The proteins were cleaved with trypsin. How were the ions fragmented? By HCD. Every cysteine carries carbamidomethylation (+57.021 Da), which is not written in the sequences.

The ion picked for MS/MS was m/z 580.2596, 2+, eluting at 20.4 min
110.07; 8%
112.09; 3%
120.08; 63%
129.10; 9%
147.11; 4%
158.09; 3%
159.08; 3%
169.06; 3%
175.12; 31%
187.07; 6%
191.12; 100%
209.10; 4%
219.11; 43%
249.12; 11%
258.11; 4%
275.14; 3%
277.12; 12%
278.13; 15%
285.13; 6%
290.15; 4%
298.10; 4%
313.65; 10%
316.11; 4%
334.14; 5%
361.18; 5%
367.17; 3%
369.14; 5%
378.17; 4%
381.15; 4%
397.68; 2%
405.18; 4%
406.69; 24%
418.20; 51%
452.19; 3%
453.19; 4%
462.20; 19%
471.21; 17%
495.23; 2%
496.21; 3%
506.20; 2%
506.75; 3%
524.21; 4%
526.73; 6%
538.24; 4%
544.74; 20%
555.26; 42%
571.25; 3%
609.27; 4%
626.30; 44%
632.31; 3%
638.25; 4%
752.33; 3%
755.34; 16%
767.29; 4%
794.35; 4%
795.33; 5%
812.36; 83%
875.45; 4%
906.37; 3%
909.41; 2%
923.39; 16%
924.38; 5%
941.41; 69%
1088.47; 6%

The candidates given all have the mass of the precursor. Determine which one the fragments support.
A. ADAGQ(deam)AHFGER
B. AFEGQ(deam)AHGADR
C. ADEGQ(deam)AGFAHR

B: AFEGQ(deam)AHGADR. b and y ions with a match: 6 for A, 18 for B and 5 for C.

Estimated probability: 0.99
Annotation: 191.12 -> a2; 812.36 -> y8; 941.41 -> y9; 120.08 -> immonium F; 418.20 -> y4; 626.30 -> y6; 219.11 -> b2; 555.26 -> y5; 175.12 -> y1; 406.69 -> y8++; 544.74 -> y10++; 462.20 -> y9-H2O++; 471.21 -> y9++; 923.39 -> y9-H2O; 755.34 -> y7; 278.13 -> y5++; 277.12 -> internal FE; 249.12 -> internal FE-CO; 313.65 -> y6++; 110.07 -> immonium H; 187.07 -> internal EG; 1088.47 -> y10; 924.38 -> y9-NH3; 361.18 -> y3; 334.14 -> internal FEG; 795.33 -> y8-NH3; 209.10 -> internal AH; 538.24 -> y5-NH3; 298.10 -> internal EGQ(deam)-H2O; 290.15 -> y2; 609.27 -> y6-NH3; 381.15 -> internal HGAD; 378.17 -> y7++; 405.18 -> b4; 794.35 -> y8-H2O; 316.11 -> internal EGQ(deam); 258.11 -> internal GQ(deam)A; 571.25 -> precursor-H2O++; 169.06 -> internal EG-H2O; 158.09 -> y1-NH3; 159.08 -> internal EG-CO; 112.09 -> immonium R-NH3; 397.68 -> y8-H2O++